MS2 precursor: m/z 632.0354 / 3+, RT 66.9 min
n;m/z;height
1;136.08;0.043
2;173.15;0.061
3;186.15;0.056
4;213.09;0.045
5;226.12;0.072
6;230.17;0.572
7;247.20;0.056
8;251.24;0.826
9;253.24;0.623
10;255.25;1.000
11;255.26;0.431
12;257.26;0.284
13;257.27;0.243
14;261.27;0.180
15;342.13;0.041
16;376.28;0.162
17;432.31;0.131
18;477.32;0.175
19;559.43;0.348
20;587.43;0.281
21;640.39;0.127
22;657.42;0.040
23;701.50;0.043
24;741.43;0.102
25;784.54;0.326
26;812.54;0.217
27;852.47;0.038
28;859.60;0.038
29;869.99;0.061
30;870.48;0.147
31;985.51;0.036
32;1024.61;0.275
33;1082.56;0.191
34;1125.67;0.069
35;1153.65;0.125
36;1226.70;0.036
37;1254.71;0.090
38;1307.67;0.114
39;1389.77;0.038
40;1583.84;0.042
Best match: (+229.16)-K(+229.16)PQPDETYTK(+229.16) - very strong
Chemical formula: C77[13C]12H143N16[15N]3O25; Mass error: +1.5 ppm; Bonds covered: 8 of 9; Protein match: Glutathione S-transferase (A0A3Q2GP25); Residues: 201-210; Protein's organism: Cyprinodon variegatus; Neutral mass: 1893.084 Da; Residues the ladder does not order: P2-Q3
Fragment annotation: {"immonium Y": 136.08, "whole tag": 230.17, "PDE internal": 342.13, "y1": 376.28, "y2": 477.32, "a1": 559.43, "b1": 587.43, "y3": 640.39, "y4": 741.43, "a3": 784.54, "b3": 812.54, "y5-H2O": 852.47, "y5": 870.48, "y6": 985.51, "b5": 1024.61, "y7": 1082.56, "b7": 1254.71, "y9": 1307.67}

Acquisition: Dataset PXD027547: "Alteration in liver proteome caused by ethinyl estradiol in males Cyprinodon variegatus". Taxonomy: Cyprinodon variegatus. Experimental condition: run type: fraction series; material: liver; sex: male; TMT mix: 5 ethinyl estradiol 100 ng/L pools and 5 solvent control (DMSO) pools; time: 7 days exposure. Protein digestion was performed with trypsin. Tandem mass spectra were obtained on LTQ Orbitrap Elite.